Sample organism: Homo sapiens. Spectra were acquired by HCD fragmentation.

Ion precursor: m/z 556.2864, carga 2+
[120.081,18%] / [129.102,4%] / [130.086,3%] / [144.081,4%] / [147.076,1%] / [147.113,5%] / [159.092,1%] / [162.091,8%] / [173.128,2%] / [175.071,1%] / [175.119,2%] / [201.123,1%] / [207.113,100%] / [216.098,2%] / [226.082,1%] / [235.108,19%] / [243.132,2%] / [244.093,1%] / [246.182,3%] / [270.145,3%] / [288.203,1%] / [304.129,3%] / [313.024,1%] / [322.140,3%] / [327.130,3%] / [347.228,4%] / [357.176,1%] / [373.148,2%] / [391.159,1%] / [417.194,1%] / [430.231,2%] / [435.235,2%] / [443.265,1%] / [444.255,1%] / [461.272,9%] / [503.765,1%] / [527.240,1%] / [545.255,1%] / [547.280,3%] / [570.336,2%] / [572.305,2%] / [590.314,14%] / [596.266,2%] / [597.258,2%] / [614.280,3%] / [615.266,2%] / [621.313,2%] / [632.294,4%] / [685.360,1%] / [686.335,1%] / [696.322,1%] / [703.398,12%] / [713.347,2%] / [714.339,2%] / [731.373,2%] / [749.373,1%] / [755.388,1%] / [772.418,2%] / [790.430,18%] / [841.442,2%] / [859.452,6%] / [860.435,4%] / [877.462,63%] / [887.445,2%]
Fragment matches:
120.081	imm(F)
129.102	y1-H2O
130.086	y1-NH3
147.076	internal SS-CO
147.113	y1
173.128	internal SL-CO
175.071	internal SS
201.123	internal SL
207.113	a2
216.098	internal NT
226.082	internal EN-H2O
235.108	b2
243.132	internal LE
244.093	internal EN
246.182	y2
304.129	b3-H2O
322.140	b3
347.228	y3
357.176	internal LEN
391.159	b4-H2O
430.231	y8-H2O^2
443.265	y4-H2O
461.272	y4
503.765	y9-H2O^2
547.280	precursor-H2O^2
572.305	y5-H2O
590.314	y5
703.398	y6
772.418	y7-H2O
790.430	y7
859.452	y8-H2O
860.435	y8-NH3
877.462	y8
First choice: SFSSLENTVK
Reliability: almost certain
Competing matches: none
Observed mass: 1110.558 Da
Residues the ladder does not order: S1-F2